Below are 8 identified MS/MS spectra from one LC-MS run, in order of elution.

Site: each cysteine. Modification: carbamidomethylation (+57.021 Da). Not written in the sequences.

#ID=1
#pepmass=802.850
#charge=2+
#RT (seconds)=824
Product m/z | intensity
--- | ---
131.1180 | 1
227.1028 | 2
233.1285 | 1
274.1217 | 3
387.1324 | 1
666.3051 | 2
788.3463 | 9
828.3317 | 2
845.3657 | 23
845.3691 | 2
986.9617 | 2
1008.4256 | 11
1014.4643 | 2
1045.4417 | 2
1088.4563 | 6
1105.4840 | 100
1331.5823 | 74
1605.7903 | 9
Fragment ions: y6 788.3463, y7 845.3691, y8 1008.4256, y9 1105.4840, y11 1331.5823, b2 274.1217, y9-NH3 1088.4563, internal PE 227.1028, internal CPE 387.1324
Possible identities: {"LCPEPYGPNQNCR": "very likely, 90%"}

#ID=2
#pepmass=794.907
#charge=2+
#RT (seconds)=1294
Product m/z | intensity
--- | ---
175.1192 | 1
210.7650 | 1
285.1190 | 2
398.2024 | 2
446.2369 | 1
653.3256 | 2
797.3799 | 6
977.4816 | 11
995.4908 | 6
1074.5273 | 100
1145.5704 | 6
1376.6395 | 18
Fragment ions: y1 175.1192, y4 446.2369, y11 977.4816, y12 1074.5273, y13 1145.5704
Possible identities: {"LVSGSAPGGGAAAFAAER": "very likely, 90%"}

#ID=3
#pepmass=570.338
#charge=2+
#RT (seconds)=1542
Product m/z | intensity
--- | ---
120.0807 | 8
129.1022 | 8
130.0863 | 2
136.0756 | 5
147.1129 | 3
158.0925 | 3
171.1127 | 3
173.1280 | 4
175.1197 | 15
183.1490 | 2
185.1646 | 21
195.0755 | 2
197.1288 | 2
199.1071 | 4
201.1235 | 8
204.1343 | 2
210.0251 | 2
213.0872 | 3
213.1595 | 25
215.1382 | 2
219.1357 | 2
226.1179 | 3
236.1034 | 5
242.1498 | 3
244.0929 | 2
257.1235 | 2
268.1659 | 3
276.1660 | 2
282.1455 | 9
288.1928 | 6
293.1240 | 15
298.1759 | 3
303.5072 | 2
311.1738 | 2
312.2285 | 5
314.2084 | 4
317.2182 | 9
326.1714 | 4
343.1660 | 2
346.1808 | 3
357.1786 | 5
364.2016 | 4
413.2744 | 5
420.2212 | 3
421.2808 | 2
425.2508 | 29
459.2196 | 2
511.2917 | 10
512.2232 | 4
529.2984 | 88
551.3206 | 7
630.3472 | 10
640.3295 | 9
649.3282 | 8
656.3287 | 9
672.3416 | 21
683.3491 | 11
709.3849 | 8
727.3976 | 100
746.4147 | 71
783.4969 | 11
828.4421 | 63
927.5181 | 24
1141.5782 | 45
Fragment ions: y1 147.1129, y2 204.1343, y3 317.2182, y5 529.2984, y6 630.3472, y7 727.3976, y7++ 364.2016, y8 828.4421, y9 927.5181, b2 213.1595, b3 312.2285, b4 413.2744, y1-H2O 129.1022, y1-NH3 130.0863, y5-H2O 511.2917, y7-H2O 709.3849, a2 185.1646, internal LG 171.1127, internal VT-CO 173.1280, internal TP 199.1071, internal VT 201.1235, internal PD 213.0872, internal VTP 298.1759, internal LVT 314.2084, internal PDL 326.1714
Possible identities: {"VLVTPTPDLGK": "near certain, 99%"}

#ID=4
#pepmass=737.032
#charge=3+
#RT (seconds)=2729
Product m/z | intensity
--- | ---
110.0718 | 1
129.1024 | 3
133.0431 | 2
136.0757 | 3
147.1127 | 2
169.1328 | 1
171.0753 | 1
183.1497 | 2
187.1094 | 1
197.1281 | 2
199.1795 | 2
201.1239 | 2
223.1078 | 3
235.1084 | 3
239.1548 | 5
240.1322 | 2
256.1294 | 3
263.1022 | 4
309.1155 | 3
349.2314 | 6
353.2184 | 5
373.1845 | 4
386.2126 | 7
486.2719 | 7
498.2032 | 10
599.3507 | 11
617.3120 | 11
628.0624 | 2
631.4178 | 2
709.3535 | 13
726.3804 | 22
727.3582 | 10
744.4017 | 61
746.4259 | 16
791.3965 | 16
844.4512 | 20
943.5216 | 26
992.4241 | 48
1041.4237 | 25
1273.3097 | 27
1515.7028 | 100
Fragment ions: y8 744.4017, b3 373.1845, b4 486.2719, b5 599.3507, b6 746.4259, y8-H2O 726.3804, internal PTG 256.1294, C(cam) immonium 133.0431
Possible identities: {"RTDIIFFCSPNNPTGAAATR": "very likely, 90%"}

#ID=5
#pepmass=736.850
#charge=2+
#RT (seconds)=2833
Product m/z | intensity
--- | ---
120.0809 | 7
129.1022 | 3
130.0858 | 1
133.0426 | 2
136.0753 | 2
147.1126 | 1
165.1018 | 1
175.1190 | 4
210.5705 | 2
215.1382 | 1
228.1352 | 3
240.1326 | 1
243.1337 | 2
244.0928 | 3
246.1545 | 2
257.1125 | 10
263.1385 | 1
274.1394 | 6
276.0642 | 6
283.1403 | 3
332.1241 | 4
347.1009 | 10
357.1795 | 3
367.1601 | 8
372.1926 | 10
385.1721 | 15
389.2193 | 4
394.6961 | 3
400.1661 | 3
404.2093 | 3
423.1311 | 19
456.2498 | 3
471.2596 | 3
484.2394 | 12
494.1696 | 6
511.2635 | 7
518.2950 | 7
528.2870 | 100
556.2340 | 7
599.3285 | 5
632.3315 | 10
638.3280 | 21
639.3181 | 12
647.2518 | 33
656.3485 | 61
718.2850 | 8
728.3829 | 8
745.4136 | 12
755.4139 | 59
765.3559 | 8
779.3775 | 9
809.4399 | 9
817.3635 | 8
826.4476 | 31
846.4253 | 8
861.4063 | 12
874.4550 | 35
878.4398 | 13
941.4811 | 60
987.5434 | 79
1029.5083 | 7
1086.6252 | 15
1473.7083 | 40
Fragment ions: y1 175.1190, y2 246.1545, y5 528.2870, y6 656.3485, y7 755.4139, y8 826.4476, y9 941.4811, b3 372.1926, b5 647.2518, b6 718.2850, b7 817.3635, y5-NH3 511.2635, y6-NH3 639.3181, y8-NH3 809.4399, internal VQ 228.1352, internal CD 276.0642, internal QPG 283.1403, internal CDA 347.1009, internal FCD 423.1311, internal FCDA 494.1696, F immonium 120.0809, C(cam) immonium 133.0426
Possible identities: {"[Gln->pyro-Glu]-QLFCDAVQPGQAR": "near certain, 99%"}

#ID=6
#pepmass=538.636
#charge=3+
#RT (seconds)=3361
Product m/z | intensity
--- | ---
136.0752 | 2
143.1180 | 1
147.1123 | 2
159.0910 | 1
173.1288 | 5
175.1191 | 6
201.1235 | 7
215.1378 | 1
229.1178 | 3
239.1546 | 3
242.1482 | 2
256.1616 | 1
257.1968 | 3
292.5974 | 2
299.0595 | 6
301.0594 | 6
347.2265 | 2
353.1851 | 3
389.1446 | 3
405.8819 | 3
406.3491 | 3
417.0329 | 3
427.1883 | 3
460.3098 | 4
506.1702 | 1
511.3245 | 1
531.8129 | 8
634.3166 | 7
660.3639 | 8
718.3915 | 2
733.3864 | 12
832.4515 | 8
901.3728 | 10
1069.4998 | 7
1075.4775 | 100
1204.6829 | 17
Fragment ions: y1 147.1123, y5 634.3166, y6 733.3864, y7 832.4515, b2 201.1235, a2 173.1288
Possible identities: {"TVAGVSGPLVVVECVK": "very likely, 90%"}

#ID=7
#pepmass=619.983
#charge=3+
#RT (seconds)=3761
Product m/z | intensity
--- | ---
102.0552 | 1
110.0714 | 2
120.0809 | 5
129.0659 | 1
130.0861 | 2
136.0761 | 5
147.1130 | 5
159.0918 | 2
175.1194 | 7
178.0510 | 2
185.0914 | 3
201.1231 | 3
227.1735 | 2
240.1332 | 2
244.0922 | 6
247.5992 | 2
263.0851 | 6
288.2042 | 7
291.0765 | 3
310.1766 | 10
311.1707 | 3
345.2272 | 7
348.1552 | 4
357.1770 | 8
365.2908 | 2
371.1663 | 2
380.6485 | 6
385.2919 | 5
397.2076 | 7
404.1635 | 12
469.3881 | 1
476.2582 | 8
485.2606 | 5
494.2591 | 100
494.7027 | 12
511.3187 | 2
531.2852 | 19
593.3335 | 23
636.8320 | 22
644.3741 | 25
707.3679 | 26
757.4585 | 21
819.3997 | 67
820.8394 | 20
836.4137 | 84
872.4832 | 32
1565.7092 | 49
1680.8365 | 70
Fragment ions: y1 175.1194, y2 288.2042, y4 531.2852, y5 644.3741, y6 757.4585, y7 872.4832, b4-NH3++ 240.1332, E immonium 102.0552
Possible identities: {"LPERDDM[Oxidation]LDILNELR": "very likely, 90%"}

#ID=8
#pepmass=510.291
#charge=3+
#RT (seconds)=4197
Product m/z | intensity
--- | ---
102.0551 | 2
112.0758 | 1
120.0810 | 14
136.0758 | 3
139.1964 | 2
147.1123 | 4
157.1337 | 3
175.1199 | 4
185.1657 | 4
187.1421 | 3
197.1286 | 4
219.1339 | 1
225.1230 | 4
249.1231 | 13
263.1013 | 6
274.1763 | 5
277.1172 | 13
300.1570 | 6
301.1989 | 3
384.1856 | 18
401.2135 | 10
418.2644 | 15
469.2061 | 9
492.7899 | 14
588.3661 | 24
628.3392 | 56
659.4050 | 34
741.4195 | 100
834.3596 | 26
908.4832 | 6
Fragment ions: y1 147.1123, y4 418.2644, y6 588.3661, y7 659.4050, b8 741.4195, y10-H2O++ 492.7899, internal ADI 300.1570, E immonium 102.0551
Possible identities: {"GAADIVLTEAGLSAIK": "very likely, 90%"}

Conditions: Derived from Chlamydomonas reinhardtii. Conditions of this sample: material: cells, membrane-enriched pellet; treatment: UV-B; time: 16 h; medium: High Salt Medium. Enzyme used for proteolysis: trypsin. What were the spectra measured on? Q Exactive HF.